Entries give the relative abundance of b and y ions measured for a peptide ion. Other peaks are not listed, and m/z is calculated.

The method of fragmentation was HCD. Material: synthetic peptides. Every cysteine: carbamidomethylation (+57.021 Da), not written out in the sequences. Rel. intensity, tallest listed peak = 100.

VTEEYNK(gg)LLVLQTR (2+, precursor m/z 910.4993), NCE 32
• {175.119, 11} (y1)
• {201.123, 17} (b2)
• {276.167, 17} (y2)
• {330.166, 6} (b3)
• {404.225, 37} (y3)
• {459.209, 20} (b4)
• {517.309, 96} (y4)
• {542.846, 5} (y8++)
• {599.867, 3} (y9++)
• {616.378, 79} (y5)
• {622.272, 4} (b5)
• {681.399, 5} (y10++)
• {729.462, 100} (y6)
• {736.315, 5} (b6)
• {810.441, 4} (y12++)
• {842.546, 93} (y7)
• {978.453, 7} (b7)
• {1084.684, 38} (y8)
• {1091.537, 7} (b8)
• {1198.727, 55} (y9)
• {1303.689, 3} (b10)
• {1361.790, 45} (y10)
• {1490.833, 17} (y11)
• {1619.875, 7} (y12)

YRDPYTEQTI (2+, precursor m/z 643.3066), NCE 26
• {132.102, 17} (y1)
• {233.150, 63} (y2)
• {320.172, 8} (b2)
• {361.208, 9} (y3)
• {398.685, 6} (b6++)
• {435.199, 16} (b3)
• {463.206, 11} (b7++)
• {490.251, 2} (y4)
• {527.235, 22} (b8++)
• {532.251, 2} (b4)
• {577.759, 57} (b9++)
• {591.298, 3} (y5)
• {695.315, 38} (b5)
• {796.362, 39} (b6)
• {851.415, 3} (y7)
• {925.405, 73} (b7)
• {966.441, 2} (y8)
• {1053.464, 100} (b8)
• {1154.511, 20} (b9)

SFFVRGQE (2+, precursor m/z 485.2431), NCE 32
• {148.060, 4} (y1)
• {235.108, 15} (b2)
• {368.193, 1} (y6++)
• {382.176, 1} (b3)
• {489.242, 10} (y4)
• {588.310, 33} (y5)
• {637.346, 1} (b5)
• {694.367, 2} (b6)
• {735.378, 100} (y6)
• {822.426, 2} (b7)
• {882.447, 1} (y7)

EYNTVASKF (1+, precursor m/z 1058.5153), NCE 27
• {293.113, 17} (b2)
• {294.181, 26} (y2)
• {381.213, 42} (y3)
• {407.156, 15} (b3)
• {452.250, 100} (y4)
• {508.204, 74} (b4)
• {551.319, 23} (y5)
• {607.272, 50} (b5)
• {678.309, 47} (b6)
• {766.409, 33} (y7)
• {893.436, 22} (b8)